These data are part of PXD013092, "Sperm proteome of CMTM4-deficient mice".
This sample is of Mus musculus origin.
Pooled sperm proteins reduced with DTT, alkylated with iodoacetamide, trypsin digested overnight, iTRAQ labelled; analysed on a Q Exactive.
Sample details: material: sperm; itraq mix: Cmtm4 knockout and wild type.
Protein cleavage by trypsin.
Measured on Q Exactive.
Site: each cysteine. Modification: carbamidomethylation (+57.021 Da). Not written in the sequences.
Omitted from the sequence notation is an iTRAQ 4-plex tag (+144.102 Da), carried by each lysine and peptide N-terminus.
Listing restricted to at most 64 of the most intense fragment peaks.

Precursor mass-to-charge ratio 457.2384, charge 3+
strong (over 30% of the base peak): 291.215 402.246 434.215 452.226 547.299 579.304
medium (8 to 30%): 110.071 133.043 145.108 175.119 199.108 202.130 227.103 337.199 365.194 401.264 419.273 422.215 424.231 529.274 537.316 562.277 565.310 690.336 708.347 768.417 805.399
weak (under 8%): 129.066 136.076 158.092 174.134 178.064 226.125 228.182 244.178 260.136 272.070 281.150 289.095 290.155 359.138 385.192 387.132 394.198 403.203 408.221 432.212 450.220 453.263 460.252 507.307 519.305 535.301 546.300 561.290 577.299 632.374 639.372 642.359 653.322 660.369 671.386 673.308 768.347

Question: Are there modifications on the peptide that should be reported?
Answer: Nope.

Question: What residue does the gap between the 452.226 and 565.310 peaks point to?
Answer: Gap of 113.084 observed, consistent with residue mass 113.084 for leucine or isoleucine (L/I).

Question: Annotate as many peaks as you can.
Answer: [(291.215, "y1 +K"), (419.273, "y2 +Q"), (579.304, "y3 +C"), (290.155, "y3++"), (708.347, "y4 +E"), (805.399, "y5 +P"), (403.203, "y5++"), (202.130, "b1 +G"), (365.194, "b2 +Y"), (452.226, "b3 +S"), (565.310, "b4 +I"), (401.264, "y2-H2O"), (402.246, "y2-NH3"), (561.290, "y3-H2O"), (562.277, "y3-NH3"), (690.336, "y4-H2O"), (394.198, "y5-H2O++"), (434.215, "b3-H2O"), (547.299, "b4-H2O"), (174.134, "a1"), (337.199, "a2"), (424.231, "a3"), (537.316, "a4"), (199.108, "internal-PE-CO"), (227.103, "internal-PE"), (289.095, "internal-CQ"), (387.132, "internal-PEC"), (133.043, "imm(C(cam))"), (136.076, "imm(Y)"), (145.108, "whole tag")]

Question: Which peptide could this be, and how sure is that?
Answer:
* GYSIPECQK: 99%

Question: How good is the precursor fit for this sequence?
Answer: Calculated m/z 457.2390 implies an error of -1.3 ppm.

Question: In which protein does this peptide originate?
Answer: Citrate synthase, mitochondrial (Cs, Q9CZU6), residues 95 to 103; it is shared, with other genes numbering 1.

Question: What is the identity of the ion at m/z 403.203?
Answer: It is y5++ at m/z 403.203: the last 5 residues (PECQK), charge 2+.